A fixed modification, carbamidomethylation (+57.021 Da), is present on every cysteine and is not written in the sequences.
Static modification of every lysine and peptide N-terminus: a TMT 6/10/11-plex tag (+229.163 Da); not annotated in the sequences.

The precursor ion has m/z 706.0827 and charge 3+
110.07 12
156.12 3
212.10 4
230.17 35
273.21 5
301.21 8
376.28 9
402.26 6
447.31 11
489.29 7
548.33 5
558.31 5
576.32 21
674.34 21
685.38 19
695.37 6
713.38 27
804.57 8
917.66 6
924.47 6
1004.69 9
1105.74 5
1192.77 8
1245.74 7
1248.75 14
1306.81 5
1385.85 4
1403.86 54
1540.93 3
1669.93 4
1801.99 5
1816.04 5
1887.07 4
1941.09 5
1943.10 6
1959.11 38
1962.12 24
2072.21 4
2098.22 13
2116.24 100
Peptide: ATSSHPNSTSLKAK 0.99
Mods: only the fixed ones
Monoisotopic mass: 2115.2257 Da
Precursor error: +0.3 ppm
Intensity explained: 74%
Bond coverage: 13 of 13
Organism: Homo sapiens
Order not fixed by the main ion series: none
Fragment ions: imm H 110.07, int PN 212.10, cleaved tag 230.17, a1 273.21, b1 301.21, y1 376.28, b2 402.26, y2 447.31, b3 489.29, a4 548.33, b4-H2O 558.31, b4 576.32, a5 685.38, b5-H2O 695.37, b5 713.38, y3 804.57, y4 917.66, b7 924.47, y5 1004.69, y6 1105.74, y7 1192.77, y8 1306.81, y9-H2O 1385.85, y9 1403.86, y10 1540.93, b12 1669.93, y13 1816.04, precursor 2116.24

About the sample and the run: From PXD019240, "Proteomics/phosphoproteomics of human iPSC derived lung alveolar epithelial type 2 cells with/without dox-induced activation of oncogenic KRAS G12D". The specimen is from Homo sapiens. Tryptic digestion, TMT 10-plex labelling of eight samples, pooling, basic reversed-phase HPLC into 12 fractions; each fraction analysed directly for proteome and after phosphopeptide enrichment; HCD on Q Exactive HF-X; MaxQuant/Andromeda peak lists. Experimental condition: strain: iPSC line with NKX2-1 GFP and SFTPC tdTomato reporters; material: iPSC-derived alveolar epithelial type 2 cells; genotype: doxycycline-inducible KRAS G12D in AAVS1; extract: whole proteome; tmt mix: doxycycline vs vehicle. The protein sample was treated with trypsin for digestion. Data were collected on Q Exactive HF-X. Note that fragments of known charge are reported as if singly charged.